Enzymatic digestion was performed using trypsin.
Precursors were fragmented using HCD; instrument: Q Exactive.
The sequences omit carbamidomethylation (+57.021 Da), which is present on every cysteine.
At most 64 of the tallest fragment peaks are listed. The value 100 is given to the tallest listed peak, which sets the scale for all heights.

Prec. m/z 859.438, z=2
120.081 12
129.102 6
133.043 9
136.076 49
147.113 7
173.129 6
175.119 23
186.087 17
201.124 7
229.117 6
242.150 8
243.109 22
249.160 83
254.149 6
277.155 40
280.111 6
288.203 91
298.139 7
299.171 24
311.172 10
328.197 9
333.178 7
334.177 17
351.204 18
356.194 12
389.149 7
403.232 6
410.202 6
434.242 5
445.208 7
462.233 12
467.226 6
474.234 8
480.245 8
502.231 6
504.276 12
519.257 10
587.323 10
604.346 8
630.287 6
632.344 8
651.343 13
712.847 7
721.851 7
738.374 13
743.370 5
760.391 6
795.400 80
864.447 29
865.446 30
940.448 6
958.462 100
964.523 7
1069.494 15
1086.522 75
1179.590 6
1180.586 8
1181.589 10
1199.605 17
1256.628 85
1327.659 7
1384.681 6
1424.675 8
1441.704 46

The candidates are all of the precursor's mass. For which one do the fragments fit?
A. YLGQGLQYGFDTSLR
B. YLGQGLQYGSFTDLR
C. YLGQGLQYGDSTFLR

It is B, YLGQGLQYGSFTDLR.

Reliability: 0.99
Fragment ions:
120.081 F immonium
136.076 Y immonium
175.119 y1
186.087 GQ internal
201.124 DL-28 internal
229.117 DL internal
242.150 LQ internal
243.109 GQG internal
249.160 a2
277.155 b2
288.203 y2
299.171 LGQ internal
334.177 b3
356.194 LGQG internal
403.232 y3
434.242 a4
445.208 b4-17
462.233 b4
502.231 b5-17
504.276 y4
519.257 b5
604.346 a6
632.344 b6
651.343 y5
712.847 y13-17^2
738.374 y6
743.370 b7-17
760.391 b7
795.400 y7
940.448 y8-18
958.462 y8
1069.494 y9-17
1086.522 y9
1181.589 y10-18
1199.605 y10
1256.628 y11
1384.681 y12
1424.675 y13-17
1441.704 y13